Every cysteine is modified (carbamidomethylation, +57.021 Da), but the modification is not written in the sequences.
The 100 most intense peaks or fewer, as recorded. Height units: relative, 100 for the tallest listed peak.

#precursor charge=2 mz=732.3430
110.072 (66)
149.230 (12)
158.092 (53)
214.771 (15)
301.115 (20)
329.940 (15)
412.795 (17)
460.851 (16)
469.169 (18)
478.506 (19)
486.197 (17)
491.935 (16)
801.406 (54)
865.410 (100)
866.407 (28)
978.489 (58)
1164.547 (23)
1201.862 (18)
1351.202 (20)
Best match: NANDAIGM(+15.99)VQTADK
Probability correct: 60%
Alternative assignments: n/a
Observed mass: 1462.671 Da
Peak assignments:
158.09: a2
301.12: AND internal
469.17: b5-NH3
486.20: b5
801.41: y8-CH4SO
865.41: y8
866.41: y8 isotope
978.49: y9
1164.55: y11

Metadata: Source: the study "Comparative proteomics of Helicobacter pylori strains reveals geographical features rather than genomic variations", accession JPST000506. The study profiles the whole proteomes of 7 Helicobacter pylori strains by LC-MS/MS. It searches the data against a non-redundant tryptic peptide database built from 52 sequenced H. pylori genomes, so that strains without a sequenced genome can also be analysed. Strains are clustered by proteome profile and compared with genome-based clustering, and phosphorylation sites are identified. Experimental condition: organism: Helicobacter pylori. enzyme=trypsin.